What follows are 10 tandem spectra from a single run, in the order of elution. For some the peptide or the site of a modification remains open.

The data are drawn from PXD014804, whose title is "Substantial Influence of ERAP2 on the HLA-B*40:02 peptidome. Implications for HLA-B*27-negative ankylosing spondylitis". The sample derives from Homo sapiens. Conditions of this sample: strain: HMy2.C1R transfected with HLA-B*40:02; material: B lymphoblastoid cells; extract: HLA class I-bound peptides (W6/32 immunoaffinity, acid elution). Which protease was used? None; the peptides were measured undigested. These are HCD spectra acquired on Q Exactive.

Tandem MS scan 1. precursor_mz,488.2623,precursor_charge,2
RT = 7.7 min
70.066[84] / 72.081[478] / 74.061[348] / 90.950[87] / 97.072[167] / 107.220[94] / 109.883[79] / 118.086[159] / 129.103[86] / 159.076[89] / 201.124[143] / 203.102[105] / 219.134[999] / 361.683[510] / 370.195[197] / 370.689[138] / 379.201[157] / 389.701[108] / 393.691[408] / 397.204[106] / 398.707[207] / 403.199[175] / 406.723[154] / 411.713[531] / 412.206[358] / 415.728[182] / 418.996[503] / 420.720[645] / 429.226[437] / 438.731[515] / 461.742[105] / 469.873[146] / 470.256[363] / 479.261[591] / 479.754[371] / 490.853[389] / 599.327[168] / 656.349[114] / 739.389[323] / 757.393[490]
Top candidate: unknown

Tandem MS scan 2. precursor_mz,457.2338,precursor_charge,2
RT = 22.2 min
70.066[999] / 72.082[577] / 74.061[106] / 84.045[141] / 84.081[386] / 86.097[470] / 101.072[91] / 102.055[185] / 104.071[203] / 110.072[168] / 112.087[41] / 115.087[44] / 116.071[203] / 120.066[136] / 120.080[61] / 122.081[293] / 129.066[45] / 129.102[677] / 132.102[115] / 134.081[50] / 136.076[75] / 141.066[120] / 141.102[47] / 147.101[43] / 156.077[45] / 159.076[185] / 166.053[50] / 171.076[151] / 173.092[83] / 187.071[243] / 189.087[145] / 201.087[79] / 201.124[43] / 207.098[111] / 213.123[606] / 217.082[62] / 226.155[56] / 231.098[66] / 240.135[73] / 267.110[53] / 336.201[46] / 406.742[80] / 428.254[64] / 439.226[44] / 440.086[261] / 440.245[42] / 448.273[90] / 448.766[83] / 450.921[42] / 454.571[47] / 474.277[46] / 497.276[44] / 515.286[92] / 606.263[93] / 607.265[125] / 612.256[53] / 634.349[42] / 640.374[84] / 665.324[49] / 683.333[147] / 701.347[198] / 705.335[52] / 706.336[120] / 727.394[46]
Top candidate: GESPKTTPP
How sure: 0.55
Lower-ranked matches: GEASEKVPP, probability 0.10
The fragments do not clearly separate these candidates.
Interpreted peaks (best match):
- 70.07: P immonium
- 74.06: T immonium
- 84.05: E-18 immonium
- 84.08: K-17 immonium
- 102.06: E immonium
- 116.07: y1
- 159.08: a2
- 187.07: b2
- 213.12: y2
- 683.33: b7-18
- 701.35: b7
- 727.39: y7

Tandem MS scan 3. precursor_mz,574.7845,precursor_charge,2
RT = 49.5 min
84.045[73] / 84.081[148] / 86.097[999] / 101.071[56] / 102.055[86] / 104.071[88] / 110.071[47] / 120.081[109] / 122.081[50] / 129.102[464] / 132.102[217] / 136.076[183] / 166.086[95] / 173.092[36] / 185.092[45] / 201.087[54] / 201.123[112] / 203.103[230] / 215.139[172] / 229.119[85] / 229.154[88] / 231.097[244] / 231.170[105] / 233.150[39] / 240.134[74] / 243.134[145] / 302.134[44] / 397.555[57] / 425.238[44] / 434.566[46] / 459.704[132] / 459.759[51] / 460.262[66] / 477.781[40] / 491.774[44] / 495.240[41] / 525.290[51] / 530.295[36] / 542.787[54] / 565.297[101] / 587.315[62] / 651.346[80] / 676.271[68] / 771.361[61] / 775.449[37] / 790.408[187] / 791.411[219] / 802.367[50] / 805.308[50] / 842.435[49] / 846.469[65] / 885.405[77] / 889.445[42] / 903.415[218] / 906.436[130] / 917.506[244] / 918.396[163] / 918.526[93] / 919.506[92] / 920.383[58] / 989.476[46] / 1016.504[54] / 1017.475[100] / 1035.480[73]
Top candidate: IEDDRAAM[Oxidation]VI
How sure: 0.95
PTMs: oxidation on M8
Error: +0.1 ppm
From protein: Structural maintenance of chromosomes flexible hinge domain-containing protein 1 (SMCHD1, A6NHR9)
Residues whose order the peaks leave open: D4-A7
Interpreted peaks:
- 84.05: E-18 immonium
- 86.10: L/I immonium
- 102.06: E immonium
- 132.10: y1
- 215.14: a2
- 231.17: y2
- 243.13: b2
- 459.70: b8^2
- 542.79: p-64^2
- 771.36: b7
- 791.41: y7
- 842.44: y8-64
- 906.44: y8
- 918.40: b8
- 989.48: a9
- 1017.48: b9
- 1035.48: y9

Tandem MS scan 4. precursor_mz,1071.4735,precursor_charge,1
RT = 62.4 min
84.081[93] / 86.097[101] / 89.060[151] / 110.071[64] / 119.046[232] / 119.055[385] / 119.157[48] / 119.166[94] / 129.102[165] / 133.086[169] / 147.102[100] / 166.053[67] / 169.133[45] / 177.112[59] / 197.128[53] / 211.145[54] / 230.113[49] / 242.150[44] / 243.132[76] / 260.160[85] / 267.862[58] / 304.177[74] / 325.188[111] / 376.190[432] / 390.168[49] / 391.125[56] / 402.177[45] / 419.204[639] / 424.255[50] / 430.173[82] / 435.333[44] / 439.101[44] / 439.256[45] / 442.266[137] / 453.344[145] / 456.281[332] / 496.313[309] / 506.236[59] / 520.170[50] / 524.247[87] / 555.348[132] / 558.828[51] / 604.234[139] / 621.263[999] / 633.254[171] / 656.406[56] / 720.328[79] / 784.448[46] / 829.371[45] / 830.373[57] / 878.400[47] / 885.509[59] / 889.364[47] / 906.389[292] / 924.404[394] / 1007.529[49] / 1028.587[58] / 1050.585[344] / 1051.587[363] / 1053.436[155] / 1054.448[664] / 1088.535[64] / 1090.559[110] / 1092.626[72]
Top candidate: RFDSDVGEF
How sure: 0.90
PTMs: none
Error: -0.6 ppm
Residues whose order the peaks leave open: R1-F2, G7-E8
Interpreted peaks:
- 304.18: b2
- 419.20: b3
- 506.24: b4
- 604.23: b5-17
- 621.26: b5
- 720.33: b6
- 878.40: a8
- 889.36: b8-17
- 906.39: b8
- 1054.45: p-17

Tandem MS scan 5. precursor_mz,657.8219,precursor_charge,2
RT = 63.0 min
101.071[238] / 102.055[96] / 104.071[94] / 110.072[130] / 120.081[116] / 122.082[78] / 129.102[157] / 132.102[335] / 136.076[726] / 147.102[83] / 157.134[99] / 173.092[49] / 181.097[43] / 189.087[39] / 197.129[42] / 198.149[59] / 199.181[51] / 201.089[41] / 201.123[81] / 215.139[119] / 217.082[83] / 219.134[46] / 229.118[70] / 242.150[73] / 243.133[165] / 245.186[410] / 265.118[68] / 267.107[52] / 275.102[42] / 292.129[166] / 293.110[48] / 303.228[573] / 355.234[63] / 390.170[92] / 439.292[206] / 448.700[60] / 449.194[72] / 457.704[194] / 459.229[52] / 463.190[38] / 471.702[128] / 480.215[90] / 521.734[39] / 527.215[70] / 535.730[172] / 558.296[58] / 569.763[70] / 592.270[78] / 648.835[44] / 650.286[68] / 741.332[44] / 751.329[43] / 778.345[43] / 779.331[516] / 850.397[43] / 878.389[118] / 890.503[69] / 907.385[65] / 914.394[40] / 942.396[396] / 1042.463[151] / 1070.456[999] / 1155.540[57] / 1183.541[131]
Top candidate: YERSNEYQLI
How sure: 0.95
PTMs: none
Error: +3.1 ppm
From protein: Guanine nucleotide-binding protein G(s) subunit alpha isoforms short (GNAS, P63092)
Residues whose order the peaks leave open: Y1-E2, R3-N5
Interpreted peaks:
- 101.07: Q immonium
- 102.06: E immonium
- 132.10: y1
- 136.08: Y immonium
- 242.15: internal QL
- 245.19: y2
- 265.12: a2
- 275.10: b2-18
- 292.13: internal YQ
- 293.11: b2
- 355.23: y3-18
- 390.17: b6^2
- 463.19: b7-17^2
- 471.70: b7^2
- 527.22: b8-17^2
- 535.73: b8^2
- 592.27: b9^2
- 650.29: b5
- 779.33: b6
- 942.40: b7
- 1042.46: a8
- 1070.46: b8
- 1155.54: a9
- 1183.54: b9

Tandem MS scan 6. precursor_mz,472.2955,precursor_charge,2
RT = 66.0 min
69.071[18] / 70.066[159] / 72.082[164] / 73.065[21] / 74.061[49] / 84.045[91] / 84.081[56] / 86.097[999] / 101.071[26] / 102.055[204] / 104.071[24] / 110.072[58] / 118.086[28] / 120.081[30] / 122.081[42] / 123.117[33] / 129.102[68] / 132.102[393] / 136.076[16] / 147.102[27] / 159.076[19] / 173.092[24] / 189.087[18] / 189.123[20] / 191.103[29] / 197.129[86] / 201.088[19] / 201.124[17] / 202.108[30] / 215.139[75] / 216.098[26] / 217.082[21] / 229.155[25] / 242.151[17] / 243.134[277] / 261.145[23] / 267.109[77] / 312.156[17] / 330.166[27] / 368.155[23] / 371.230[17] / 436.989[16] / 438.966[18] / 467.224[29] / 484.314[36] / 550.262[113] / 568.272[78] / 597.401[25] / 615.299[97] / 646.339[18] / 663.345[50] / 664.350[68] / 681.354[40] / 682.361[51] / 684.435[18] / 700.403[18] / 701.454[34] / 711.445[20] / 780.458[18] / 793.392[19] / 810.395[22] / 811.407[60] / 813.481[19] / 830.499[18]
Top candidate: LEKLISQI
How sure: 0.90
Lower-ranked matches: LEKIISQL, probability 0.05
Mass alone cannot separate the I and L versions.
PTMs: none
Error: +1.6 ppm
Residues whose order the peaks leave open: none
Interpreted peaks (best match):
- 84.05: E-18 immonium
- 84.08: K-17 immonium
- 86.10: L/I immonium
- 101.07: Q immonium
- 102.06: E immonium
- 132.10: y1
- 201.12: internal IS
- 215.14: a2
- 216.10: internal SQ
- 242.15: y2-18
- 243.13: b2
- 330.17: y3-17
- 371.23: b3
- 484.31: b4
- 597.40: b5
- 684.44: b6
- 701.45: y6
- 813.48: y7-17
- 830.50: y7

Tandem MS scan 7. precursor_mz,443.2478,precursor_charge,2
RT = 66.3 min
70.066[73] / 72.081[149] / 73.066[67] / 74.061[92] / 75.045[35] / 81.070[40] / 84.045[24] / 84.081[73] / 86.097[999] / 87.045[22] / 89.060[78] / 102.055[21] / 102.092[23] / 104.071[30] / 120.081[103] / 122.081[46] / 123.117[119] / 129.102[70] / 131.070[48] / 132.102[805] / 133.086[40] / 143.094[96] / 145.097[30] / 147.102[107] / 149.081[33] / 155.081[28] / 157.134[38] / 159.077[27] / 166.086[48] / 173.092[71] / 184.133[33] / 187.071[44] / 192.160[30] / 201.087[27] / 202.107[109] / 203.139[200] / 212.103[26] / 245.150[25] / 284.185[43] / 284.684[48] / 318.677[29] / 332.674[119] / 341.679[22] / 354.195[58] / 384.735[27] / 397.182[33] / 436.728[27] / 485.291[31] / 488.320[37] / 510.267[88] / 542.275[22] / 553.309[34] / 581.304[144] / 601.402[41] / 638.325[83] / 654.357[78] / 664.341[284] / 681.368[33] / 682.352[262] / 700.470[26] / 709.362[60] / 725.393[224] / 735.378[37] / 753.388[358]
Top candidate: no reliable match

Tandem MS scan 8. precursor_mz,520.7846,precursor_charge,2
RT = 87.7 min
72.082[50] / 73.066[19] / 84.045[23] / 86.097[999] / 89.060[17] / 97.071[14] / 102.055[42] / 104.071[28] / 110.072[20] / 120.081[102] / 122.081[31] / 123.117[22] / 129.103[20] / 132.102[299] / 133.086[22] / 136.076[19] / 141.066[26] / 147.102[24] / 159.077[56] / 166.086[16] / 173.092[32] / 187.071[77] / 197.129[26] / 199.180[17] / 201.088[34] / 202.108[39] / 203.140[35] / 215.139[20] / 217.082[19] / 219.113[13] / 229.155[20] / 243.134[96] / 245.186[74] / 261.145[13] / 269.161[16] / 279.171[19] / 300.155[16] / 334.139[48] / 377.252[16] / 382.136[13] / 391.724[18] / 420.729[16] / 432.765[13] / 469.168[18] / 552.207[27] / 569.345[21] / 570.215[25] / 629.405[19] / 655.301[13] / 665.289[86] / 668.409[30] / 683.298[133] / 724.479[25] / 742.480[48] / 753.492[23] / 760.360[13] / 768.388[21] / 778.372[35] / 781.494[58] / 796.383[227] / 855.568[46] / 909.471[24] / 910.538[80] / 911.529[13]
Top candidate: DEHSTLLIL
How sure: 0.95
PTMs: none
Error: -0.3 ppm
From protein: Huntingtin (HTT, P42858)
Residues whose order the peaks leave open: D1-H3
Interpreted peaks:
- 84.05: E-18 immonium
- 86.10: L/I immonium
- 102.06: E immonium
- 110.07: H immonium
- 132.10: y1
- 197.13: internal TL-18
- 215.14: internal TL
- 217.08: a2
- 245.19: y2
- 382.14: b3
- 469.17: b4
- 552.21: b5-18
- 570.22: b5
- 655.30: a6
- 665.29: b6-18
- 683.30: b6
- 768.39: a7
- 778.37: b7-18
- 796.38: b7
- 909.47: b8

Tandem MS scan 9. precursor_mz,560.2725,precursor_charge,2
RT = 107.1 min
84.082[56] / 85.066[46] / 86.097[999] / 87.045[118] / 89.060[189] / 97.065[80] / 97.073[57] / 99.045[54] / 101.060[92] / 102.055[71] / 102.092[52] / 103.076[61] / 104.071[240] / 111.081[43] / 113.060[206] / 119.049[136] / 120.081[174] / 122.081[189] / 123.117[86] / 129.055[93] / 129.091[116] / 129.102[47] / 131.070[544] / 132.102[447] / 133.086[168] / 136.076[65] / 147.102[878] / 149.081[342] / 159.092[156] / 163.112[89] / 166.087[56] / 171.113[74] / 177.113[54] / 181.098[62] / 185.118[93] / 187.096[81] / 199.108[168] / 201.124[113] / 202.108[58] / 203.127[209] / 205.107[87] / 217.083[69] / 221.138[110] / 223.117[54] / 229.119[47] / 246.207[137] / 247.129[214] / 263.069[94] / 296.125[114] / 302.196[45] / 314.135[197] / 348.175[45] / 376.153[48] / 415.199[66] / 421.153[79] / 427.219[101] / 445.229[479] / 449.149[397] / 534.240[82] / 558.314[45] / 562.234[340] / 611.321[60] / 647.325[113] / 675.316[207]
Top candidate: M[Oxidation]DWLLPTDI
How sure: 0.99
PTMs: oxidation on M1
Error: -1.2 ppm
From protein: ATP-dependent RNA helicase DDX1 (DDX1, Q92499)
Residues whose order the peaks leave open: M1-D2
Interpreted peaks:
- 86.10: L/I immonium
- 132.10: y1
- 159.09: W immonium
- 229.12: y2-18
- 247.13: y2
- 263.07: b2
- 296.13: internal PTD-18
- 314.14: internal PTD
- 348.18: y3
- 415.20: internal DWL
- 421.15: a3
- 427.22: y4-18
- 445.23: y4
- 449.15: b3
- 534.24: a4
- 558.31: y5
- 562.23: b4
- 611.32: b5-64
- 647.33: a5
- 675.32: b5

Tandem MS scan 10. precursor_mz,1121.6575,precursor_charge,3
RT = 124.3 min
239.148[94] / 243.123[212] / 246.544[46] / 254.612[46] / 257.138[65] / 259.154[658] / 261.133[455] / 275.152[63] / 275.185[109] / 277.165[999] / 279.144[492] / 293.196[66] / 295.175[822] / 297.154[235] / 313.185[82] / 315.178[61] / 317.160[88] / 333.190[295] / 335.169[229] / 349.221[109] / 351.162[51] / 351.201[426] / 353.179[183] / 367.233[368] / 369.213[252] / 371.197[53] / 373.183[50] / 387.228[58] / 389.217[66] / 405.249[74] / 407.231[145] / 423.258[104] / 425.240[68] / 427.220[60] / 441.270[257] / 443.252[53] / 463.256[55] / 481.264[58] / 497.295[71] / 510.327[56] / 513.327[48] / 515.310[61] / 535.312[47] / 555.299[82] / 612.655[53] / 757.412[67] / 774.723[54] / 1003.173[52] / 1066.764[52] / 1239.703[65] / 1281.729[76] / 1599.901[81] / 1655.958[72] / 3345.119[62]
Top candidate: unknown